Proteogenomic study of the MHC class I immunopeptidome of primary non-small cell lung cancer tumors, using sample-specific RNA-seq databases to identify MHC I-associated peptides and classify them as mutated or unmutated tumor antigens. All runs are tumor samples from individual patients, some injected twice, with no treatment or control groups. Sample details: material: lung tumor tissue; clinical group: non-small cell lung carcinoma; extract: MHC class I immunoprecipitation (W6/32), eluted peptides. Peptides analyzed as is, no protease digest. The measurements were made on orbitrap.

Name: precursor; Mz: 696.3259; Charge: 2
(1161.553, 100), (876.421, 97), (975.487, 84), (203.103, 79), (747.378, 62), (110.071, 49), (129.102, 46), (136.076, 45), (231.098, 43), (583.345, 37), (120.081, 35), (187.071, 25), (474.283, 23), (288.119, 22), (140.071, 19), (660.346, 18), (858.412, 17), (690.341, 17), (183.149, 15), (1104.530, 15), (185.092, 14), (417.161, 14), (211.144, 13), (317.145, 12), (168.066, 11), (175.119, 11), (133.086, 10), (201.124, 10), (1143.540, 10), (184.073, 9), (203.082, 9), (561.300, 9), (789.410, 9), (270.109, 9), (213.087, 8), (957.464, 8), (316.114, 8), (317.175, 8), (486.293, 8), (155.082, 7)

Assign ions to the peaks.
y10 1161.553
y7 876.421
y8 975.487
a2 203.103
y6 747.378
b2 231.098
internal-EG 187.071
y3 474.283
b3 288.119
y5 660.346
y7-18 858.412
y9 1104.530
b4 417.161
y10-18 1143.540
b3-18 270.109
b2-18 213.087
internal-EGE 316.114

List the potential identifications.
* TEGEVESGELRW, 99%